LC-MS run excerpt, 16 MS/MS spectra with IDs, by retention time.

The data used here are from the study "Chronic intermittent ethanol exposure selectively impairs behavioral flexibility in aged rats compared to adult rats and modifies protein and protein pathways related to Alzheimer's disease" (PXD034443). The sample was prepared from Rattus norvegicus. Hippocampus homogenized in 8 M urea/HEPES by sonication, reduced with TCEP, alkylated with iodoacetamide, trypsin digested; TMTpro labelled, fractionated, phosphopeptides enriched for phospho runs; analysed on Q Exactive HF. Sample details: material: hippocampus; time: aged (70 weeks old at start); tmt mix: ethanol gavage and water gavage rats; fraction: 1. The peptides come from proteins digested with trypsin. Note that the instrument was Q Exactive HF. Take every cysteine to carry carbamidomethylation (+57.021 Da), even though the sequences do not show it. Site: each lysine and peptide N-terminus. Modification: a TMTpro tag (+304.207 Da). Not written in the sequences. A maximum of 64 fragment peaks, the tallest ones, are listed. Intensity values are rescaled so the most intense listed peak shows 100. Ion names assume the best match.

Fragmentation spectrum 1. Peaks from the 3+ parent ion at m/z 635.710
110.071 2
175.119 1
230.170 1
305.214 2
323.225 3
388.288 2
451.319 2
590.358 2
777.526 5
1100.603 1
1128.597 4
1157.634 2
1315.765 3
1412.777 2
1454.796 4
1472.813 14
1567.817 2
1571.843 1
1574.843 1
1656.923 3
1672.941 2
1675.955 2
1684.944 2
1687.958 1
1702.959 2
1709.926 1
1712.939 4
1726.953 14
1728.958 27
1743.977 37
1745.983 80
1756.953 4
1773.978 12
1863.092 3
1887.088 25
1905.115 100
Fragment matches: y1 at 451.319, y4 at 777.526, y9 at 1315.765, b2 at 590.358, b7 at 1128.597, b10 at 1454.796, a7 at 1100.603, p at 1905.115, tag ion at 305.214
Best candidate: ERPSQPEGLRK, 0.90
Bonds covered: 3 of 10
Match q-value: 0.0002

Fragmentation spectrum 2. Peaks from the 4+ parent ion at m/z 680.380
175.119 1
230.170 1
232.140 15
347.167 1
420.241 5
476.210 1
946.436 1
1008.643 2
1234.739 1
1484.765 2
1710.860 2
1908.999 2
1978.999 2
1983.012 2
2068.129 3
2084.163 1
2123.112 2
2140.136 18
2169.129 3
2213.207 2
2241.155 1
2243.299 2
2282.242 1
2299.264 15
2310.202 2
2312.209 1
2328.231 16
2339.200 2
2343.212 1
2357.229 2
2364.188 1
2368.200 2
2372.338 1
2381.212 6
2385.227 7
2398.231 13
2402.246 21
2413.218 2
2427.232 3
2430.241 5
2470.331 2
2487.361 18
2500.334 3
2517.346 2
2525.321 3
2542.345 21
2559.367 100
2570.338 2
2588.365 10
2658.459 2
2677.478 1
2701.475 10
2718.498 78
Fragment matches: y1 at 175.119, y2 at 232.140, y3 at 347.167, y4 at 476.210, y10 at 1484.765, y12 at 1710.860, y14 at 2299.264, b1 at 420.241, b3 at 1008.643, b5 at 1234.739, b11 at 2243.299, b12 at 2372.338, b13 at 2487.361, y14-NH3 at 2282.242, b13-NH3 at 2470.331, p at 2718.498
Best candidate: DKRPEGYNLKEEDGR, 0.99
Bonds covered: 7 of 14
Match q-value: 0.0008

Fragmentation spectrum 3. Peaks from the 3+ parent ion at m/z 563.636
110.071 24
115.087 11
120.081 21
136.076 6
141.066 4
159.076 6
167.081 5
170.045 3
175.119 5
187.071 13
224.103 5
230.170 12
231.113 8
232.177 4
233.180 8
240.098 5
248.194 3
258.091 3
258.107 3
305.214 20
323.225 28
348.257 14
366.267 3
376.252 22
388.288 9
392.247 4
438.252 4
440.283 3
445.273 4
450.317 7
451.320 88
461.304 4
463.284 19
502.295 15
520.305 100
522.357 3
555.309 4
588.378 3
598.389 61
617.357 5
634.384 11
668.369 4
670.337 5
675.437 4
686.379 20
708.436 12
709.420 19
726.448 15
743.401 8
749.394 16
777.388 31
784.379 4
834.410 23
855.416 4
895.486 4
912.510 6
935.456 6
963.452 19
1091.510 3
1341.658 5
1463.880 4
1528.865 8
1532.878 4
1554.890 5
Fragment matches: y1 at 451.320, y2 at 598.389, y3 at 726.448, y5 at 912.510, b1 at 376.252, b2 at 463.284, b3 at 520.305, b4 at 617.357, b5 at 777.388, b6 at 834.410, b7 at 963.452, b8 at 1091.510, y3-H2O at 708.436, y3-NH3 at 709.420, y5-NH3 at 895.486, b2-H2O at 445.273, b3-H2O at 502.295, a1 at 348.257, a5 at 749.394, a7 at 935.456, internal-GE-CO at 159.076, internal-GE at 187.071, internal-EQ-H2O at 240.098, internal-PC at 258.091, internal-EQ at 258.107, Imm-F at 120.081, tag ion at 305.214
Best candidate: ASGPCGEQFK, 0.99
Bonds covered: 9 of 9
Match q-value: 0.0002

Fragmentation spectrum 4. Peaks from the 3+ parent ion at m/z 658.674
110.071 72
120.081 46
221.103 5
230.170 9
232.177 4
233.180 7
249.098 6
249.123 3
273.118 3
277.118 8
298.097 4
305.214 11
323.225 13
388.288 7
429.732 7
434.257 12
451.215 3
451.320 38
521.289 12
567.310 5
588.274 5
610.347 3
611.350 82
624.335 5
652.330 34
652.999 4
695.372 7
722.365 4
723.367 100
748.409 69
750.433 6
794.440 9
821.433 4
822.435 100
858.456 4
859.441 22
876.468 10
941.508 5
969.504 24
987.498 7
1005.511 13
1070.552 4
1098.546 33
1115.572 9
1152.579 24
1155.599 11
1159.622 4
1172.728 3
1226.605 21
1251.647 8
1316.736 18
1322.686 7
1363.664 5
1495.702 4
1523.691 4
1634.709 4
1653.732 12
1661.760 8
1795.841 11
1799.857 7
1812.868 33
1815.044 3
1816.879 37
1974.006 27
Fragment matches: y1 at 451.320, y2 at 611.350, y3 at 748.409, y4 at 876.468, y5 at 1005.511, y6 at 1152.579, y7 at 1251.647, y8 at 1322.686, b1 at 434.257, b2 at 521.289, b3 at 652.330, b4 at 723.367, b5 at 822.435, b6 at 969.504, b7 at 1098.546, b8 at 1226.605, b9 at 1363.664, b10 at 1523.691, y4-H2O at 858.456, y4-NH3 at 859.441, y5-H2O at 987.498, a3 at 624.335, a4 at 695.372, a5 at 794.440, a6 at 941.508, a7 at 1070.552, a10 at 1495.702, p-NH3+++ at 652.999, p at 1974.006, internal-FE-CO at 249.123, internal-FE at 277.118, internal-HC at 298.097, Imm-H at 110.071, Imm-F at 120.081, tag ion at 305.214
Best candidate: ESMAVFEQHCK, 0.99
Bonds covered: 10 of 10
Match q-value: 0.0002

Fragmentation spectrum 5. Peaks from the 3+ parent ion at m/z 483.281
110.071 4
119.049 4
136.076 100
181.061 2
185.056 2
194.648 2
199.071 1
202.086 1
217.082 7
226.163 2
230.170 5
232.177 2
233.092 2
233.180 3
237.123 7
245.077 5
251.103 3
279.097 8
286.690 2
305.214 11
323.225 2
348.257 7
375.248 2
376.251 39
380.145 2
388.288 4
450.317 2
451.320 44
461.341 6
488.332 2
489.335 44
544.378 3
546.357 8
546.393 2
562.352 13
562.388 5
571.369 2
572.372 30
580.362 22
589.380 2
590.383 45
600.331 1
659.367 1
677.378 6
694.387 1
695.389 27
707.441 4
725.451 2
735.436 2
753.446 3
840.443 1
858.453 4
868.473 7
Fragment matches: y1 at 451.320, y1++ at 226.163, y2 at 580.362, y3 at 695.389, y4 at 858.453, b1 at 376.251, b2 at 489.335, b3 at 590.383, b4 at 753.446, b5 at 868.473, y2-H2O at 562.352, y3-H2O at 677.378, y4-H2O at 840.443, b3-H2O at 572.372, b4-H2O at 735.436, a1 at 348.257, a2 at 461.341, a3 at 562.388, a4 at 725.451, internal-DE-CO at 217.082, internal-DE at 245.077, internal-YD-CO at 251.103, internal-YD at 279.097, internal-TYD at 380.145, Imm-Y at 136.076, tag ion at 305.214
Best candidate: ALTYDEK, 0.99
Bonds covered: 6 of 6
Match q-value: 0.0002

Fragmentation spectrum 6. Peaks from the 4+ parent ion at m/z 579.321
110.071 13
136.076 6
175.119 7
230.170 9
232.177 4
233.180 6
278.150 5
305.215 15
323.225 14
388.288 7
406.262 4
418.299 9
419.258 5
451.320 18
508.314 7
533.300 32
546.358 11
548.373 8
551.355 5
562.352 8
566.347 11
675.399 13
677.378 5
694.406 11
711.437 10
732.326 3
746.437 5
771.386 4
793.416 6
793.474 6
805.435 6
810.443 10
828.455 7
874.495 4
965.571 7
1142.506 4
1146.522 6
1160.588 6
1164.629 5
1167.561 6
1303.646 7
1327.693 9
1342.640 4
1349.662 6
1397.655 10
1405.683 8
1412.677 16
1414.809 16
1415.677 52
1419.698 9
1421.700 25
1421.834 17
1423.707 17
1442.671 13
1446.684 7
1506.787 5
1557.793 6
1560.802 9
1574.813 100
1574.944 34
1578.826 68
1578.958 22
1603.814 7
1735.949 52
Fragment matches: y1 at 175.119, y6 at 732.326, y7 at 1164.629, y8 at 1327.693, b1 at 418.299, b2 at 546.358, b3 at 675.399, b4 at 746.437, b5 at 874.495, Imm-Y at 136.076, tag ion at 305.215
Best candidate: LQEAQLYKEEGNQR, 0.90
Bonds covered: 9 of 13
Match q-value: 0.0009

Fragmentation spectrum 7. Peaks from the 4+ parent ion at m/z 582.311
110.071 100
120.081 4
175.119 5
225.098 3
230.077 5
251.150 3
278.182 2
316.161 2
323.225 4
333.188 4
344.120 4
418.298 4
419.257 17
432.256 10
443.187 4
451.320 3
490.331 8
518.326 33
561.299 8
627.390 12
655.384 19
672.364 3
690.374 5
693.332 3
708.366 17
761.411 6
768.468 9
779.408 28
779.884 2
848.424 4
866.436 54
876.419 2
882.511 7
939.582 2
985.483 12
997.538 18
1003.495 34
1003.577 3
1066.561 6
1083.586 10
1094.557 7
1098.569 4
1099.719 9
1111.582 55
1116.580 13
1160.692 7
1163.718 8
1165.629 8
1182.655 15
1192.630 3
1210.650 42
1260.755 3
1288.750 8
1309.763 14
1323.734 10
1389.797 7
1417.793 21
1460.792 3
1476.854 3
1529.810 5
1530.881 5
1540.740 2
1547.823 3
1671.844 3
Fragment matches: y1 at 175.119, y3 at 333.188, y4 at 432.256, y5 at 561.299, y6 at 708.366, y7 at 779.408, y8 at 866.436, y9 at 1003.495, y10 at 1116.580, y14++ at 779.884, y15 at 1671.844, b1 at 419.257, b2 at 518.326, b3 at 655.384, b4 at 768.468, b5 at 882.511, b6 at 997.538, b7 at 1111.582, b8 at 1210.650, b9 at 1323.734, b10 at 1460.792, b11 at 1547.823, y3-NH3 at 316.161, y8-H2O at 848.424, y9-H2O at 985.483, y10-H2O at 1098.569, y14-H2O at 1540.740, b7-NH3 at 1094.557, b8-H2O at 1192.630, b11-H2O at 1529.810, a2 at 490.331, a3 at 627.390, a7 at 1083.586, a8 at 1182.655, internal-HS at 225.098, internal-ND at 230.077, internal-HI at 251.150, internal-NDN at 344.120, internal-NDNV at 443.187, Imm-H at 110.071, Imm-F at 120.081
Best candidate: NVHINDNVLHSAFEVGTR, 0.99
Bonds covered: 16 of 17
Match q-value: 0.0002

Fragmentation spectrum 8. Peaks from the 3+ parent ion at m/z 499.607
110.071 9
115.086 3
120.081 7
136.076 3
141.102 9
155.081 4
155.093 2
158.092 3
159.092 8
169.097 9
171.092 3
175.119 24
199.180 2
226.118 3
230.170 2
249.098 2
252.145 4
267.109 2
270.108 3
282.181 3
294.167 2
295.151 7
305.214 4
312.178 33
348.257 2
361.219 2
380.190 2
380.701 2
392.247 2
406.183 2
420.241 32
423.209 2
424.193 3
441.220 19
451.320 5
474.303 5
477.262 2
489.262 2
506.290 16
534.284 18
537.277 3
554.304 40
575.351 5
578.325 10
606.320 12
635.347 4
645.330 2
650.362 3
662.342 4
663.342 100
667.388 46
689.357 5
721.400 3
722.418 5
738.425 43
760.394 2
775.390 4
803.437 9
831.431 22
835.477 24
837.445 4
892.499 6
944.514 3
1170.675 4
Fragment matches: y1 at 175.119, y3 at 361.219, y4 at 474.303, y5 at 575.351, y6 at 722.418, y7 at 837.445, b1 at 392.247, b2 at 506.290, b5 at 775.390, y1-NH3 at 158.092, b2-NH3 at 489.262, Imm-F at 120.081, tag ion at 305.214
Best candidate: SNPGDFTLSVR, 0.90
Bonds covered: 8 of 10
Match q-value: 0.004

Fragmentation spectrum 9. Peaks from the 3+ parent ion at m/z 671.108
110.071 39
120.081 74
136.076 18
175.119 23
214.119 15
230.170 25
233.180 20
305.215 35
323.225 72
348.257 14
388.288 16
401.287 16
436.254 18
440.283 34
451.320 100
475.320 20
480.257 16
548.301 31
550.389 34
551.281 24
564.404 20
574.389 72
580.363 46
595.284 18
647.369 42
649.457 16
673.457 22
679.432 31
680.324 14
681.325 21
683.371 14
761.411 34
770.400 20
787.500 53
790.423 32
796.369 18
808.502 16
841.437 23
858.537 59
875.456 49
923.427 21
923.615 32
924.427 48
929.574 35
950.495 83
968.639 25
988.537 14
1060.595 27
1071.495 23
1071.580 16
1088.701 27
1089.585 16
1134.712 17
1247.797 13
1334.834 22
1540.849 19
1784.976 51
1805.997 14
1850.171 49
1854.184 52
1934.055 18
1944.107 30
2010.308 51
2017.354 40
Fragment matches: y1 at 451.320, y2 at 564.404, y7 at 1088.701, b3 at 923.615, b5 at 1134.712, b6 at 1247.797, b7 at 1334.834, tag ion at 305.215
Best candidate: SKVPNLSLIK, 0.90
Bonds covered: 6 of 9
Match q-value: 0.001

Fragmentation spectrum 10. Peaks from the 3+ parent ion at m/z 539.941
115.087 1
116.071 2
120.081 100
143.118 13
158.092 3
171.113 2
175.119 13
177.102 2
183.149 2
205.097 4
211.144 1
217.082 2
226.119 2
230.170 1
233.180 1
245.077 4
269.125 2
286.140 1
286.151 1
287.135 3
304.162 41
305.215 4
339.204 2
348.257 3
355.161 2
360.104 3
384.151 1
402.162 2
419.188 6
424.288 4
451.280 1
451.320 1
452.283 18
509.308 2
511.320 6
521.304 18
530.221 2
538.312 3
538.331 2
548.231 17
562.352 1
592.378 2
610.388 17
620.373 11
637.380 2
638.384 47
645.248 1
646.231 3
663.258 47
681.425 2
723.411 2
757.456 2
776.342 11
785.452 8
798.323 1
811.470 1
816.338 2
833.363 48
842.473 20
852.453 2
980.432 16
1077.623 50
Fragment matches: y1 at 175.119, y2 at 304.162, y3 at 419.188, y4 at 548.231, y5 at 663.258, y6 at 776.342, y7 at 833.363, y8 at 980.432, b1 at 452.283, b3 at 638.384, b4 at 785.452, b5 at 842.473, y1-NH3 at 158.092, y2-H2O at 286.151, y2-NH3 at 287.135, y3-NH3 at 402.162, y4-H2O at 530.221, y5-H2O at 645.248, y5-NH3 at 646.231, y7-NH3 at 816.338, b2-H2O at 521.304, b3-H2O at 620.373, a1 at 424.288, a2 at 511.320, a3 at 610.388, a4 at 757.456, internal-GI-CO at 143.118, internal-GI at 171.113, internal-FG-CO at 177.102, internal-FG at 205.097, internal-DE-CO at 217.082, internal-DE at 245.077, internal-GID at 286.140, internal-DED at 360.104, Imm-F at 120.081, tag ion at 305.215
Best candidate: FSVFGIDEDER, 0.99
Bonds covered: 9 of 10
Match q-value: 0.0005

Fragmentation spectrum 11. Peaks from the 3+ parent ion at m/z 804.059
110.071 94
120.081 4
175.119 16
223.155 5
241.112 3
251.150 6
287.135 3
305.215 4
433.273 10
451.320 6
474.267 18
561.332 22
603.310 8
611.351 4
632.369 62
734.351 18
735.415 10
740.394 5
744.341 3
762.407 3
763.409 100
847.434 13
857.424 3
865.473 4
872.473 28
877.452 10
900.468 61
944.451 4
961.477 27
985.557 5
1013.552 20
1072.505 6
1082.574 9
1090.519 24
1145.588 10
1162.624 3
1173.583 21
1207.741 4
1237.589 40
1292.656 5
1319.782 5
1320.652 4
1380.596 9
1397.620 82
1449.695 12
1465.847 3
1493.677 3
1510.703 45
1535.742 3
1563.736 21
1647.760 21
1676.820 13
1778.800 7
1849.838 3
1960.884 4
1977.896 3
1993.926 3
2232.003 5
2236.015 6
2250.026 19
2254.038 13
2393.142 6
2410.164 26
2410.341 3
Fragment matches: y1 at 175.119, y4 at 474.267, y5 at 603.310, y6 at 734.351, y7 at 847.434, y8 at 961.477, y9 at 1090.519, y10 at 1237.589, y11 at 1397.620, y12 at 1510.703, y13 at 1647.760, y14 at 1778.800, y15 at 1849.838, y16 at 1977.896, b1 at 433.273, b2 at 561.332, b3 at 632.369, b4 at 763.409, b5 at 900.468, b6 at 1013.552, b7 at 1173.583, b8 at 1320.652, b9 at 1449.695, b10 at 1563.736, b11 at 1676.820, b14 at 1993.926, y2-NH3 at 287.135, y8-NH3 at 944.451, y9-H2O at 1072.505, y11-NH3 at 1380.596, y12-NH3 at 1493.677, y16-NH3 at 1960.884, a4 at 735.415, a5 at 872.473, a6 at 985.557, a7 at 1145.588, a8 at 1292.656, a10 at 1535.742, p at 2410.164, internal-HL-CO at 223.155, internal-HL at 251.150, Imm-H at 110.071, Imm-F at 120.081, tag ion at 305.215
Best candidate: QQAMHLCFENLMEGIER, 0.99
Bonds covered: 15 of 16
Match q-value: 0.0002

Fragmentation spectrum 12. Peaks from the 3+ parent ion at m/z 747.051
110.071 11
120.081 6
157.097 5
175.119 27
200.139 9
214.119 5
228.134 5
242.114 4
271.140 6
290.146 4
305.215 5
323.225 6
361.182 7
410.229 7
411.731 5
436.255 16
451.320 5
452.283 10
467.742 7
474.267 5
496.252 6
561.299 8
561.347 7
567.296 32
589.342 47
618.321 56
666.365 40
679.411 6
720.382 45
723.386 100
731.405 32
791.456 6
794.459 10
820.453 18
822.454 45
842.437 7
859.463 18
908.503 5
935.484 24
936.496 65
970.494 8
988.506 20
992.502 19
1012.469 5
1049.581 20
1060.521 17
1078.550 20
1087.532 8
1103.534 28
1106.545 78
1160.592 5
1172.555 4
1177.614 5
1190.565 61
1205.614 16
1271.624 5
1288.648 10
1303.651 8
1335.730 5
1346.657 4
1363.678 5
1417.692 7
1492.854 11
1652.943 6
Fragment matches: y1 at 175.119, y2 at 290.146, y3 at 361.182, y4 at 474.267, y5 at 561.299, y6 at 618.321, y7 at 731.405, y8 at 859.463, y9 at 988.506, y10 at 1103.534, y11 at 1190.565, y12 at 1303.651, y13 at 1417.692, b1 at 436.255, b2 at 567.296, b3 at 666.365, b4 at 723.386, b5 at 822.454, b6 at 936.496, b7 at 1049.581, y8-NH3 at 842.437, y9-H2O at 970.494, y11-H2O at 1172.555, a5 at 794.459, a6 at 908.503, internal-VG at 157.097, internal-NI-CO at 200.139, internal-VN at 214.119, internal-NI at 228.134, internal-GVN at 271.140, tag ion at 305.215
Best candidate: MMVGVNISDEQLGSIADR, 0.99
Bonds covered: 17 of 17
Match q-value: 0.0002

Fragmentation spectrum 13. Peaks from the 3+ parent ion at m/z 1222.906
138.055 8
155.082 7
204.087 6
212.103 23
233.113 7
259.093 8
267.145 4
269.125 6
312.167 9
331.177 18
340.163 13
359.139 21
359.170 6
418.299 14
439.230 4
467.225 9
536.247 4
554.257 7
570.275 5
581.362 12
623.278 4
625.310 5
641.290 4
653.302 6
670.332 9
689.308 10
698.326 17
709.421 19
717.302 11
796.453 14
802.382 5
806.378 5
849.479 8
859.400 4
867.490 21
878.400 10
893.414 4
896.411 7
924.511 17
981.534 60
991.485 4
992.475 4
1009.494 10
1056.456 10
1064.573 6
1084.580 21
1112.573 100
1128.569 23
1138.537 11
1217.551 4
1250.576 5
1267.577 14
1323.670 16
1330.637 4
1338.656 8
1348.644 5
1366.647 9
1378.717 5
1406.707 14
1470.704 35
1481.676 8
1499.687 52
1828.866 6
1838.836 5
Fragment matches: y2 at 233.113, y7 at 802.382, y8 at 859.400, y16 at 1499.687, y21 at 1838.836, b1 at 418.299, b2 at 581.362, b3 at 709.421, b4 at 796.453, b5 at 867.490, b6 at 924.511, b7 at 981.534, b8 at 1112.573, b11 at 1323.670, b12 at 1470.704, b16 at 1828.866, y16-H2O at 1481.676, b5-H2O at 849.479, b12-CH4SO at 1406.707, a8 at 1084.580, internal-PG at 155.082, internal-PGG at 212.103, internal-EE at 259.093, internal-PGGG at 269.125, internal-PGGGA at 340.163, internal-PGGM(ox) at 359.139, internal-PGGF at 359.170, internal-PPSGGA at 467.225, internal-PTIEE at 570.275
Best candidate: LYQSAGGMPGGM(ox)PGGFPGGGAPPSGGASSGPTIEEVD, 0.85
Bonds covered: 15 of 36
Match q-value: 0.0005

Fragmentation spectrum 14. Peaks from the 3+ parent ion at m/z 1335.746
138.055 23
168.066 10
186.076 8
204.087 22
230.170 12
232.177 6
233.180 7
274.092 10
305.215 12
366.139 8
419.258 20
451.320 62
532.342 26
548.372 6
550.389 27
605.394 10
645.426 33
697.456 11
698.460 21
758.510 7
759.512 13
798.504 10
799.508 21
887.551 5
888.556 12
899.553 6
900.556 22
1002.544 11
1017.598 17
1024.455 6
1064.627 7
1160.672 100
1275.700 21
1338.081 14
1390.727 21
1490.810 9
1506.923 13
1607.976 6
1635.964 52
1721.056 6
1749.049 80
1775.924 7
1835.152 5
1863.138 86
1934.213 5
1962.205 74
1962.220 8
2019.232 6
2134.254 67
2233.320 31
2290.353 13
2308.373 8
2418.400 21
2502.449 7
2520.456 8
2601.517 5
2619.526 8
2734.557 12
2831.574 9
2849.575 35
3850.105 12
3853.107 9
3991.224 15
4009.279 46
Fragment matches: y1 at 451.320, y2 at 550.389, y3 at 697.456, y4 at 798.504, y5 at 899.553, b1 at 419.258, b2 at 532.342, b3 at 645.426, b4 at 758.510, b5 at 887.551, tag ion at 305.215
Best candidate: NIILEEGKEILVGDVGQTVDDPYTTFVK, 0.90
Bonds covered: 10 of 27
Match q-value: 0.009

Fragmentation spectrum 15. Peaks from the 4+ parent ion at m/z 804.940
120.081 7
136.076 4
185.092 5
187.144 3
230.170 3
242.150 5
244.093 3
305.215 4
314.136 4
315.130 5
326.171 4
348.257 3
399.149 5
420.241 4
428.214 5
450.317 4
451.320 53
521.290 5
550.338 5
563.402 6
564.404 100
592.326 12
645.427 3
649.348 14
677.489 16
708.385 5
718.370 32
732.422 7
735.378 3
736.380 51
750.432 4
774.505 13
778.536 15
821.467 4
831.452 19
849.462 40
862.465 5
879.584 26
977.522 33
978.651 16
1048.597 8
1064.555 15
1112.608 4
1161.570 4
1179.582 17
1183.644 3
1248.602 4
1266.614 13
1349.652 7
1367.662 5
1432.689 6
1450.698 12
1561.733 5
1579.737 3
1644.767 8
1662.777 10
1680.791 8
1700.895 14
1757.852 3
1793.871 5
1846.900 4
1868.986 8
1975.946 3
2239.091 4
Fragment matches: y1 at 451.320, y2 at 564.404, y3 at 677.489, y4 at 778.536, y5 at 879.584, y6 at 978.651, b1 at 420.241, b2 at 521.290, b3 at 592.326, b4 at 649.348, b5 at 736.380, b6 at 849.462, b7 at 977.522, b8 at 1064.555, b9 at 1179.582, b10 at 1266.614, b11 at 1367.662, b19 at 2239.091, b5-H2O at 718.370, b6-H2O at 831.452, b9-H2O at 1161.570, b10-H2O at 1248.602, b11-H2O at 1349.652, b12-H2O at 1450.698, b13-H2O at 1579.737, b14-H2O at 1680.791, b15-H2O at 1793.871, a5 at 708.385, a6 at 821.467, internal-LQ at 242.150, internal-EN at 244.093, internal-AEN at 315.130, internal-IAEN at 428.214, tag ion at 305.215
Best candidate: DTAGSLQSDSTTETIAENIVTTILK, 0.99
Bonds covered: 17 of 24
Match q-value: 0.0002

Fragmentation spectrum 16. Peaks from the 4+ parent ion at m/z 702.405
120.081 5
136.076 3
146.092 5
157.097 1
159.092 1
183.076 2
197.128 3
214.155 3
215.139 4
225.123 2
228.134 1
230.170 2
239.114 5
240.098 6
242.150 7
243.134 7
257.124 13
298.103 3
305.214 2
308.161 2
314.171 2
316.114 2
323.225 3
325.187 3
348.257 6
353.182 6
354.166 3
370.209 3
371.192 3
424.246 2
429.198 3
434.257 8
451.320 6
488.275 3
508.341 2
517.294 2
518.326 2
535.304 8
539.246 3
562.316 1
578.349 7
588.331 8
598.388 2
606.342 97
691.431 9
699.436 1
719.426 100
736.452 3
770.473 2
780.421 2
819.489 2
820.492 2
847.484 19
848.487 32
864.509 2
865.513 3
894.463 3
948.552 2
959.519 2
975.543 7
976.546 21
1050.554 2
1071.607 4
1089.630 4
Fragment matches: y1 at 451.320, y2 at 598.388, y3 at 699.436, y4 at 770.473, y17++ at 1071.607, b2 at 518.326, b4 at 780.421, b5 at 894.463, b7 at 1050.554, Imm-F at 120.081, Imm-Y at 136.076, tag ion at 305.214
Best candidate: VNFDNVGLGYLSLLQVATFK, 0.90
Bonds covered: 9 of 19
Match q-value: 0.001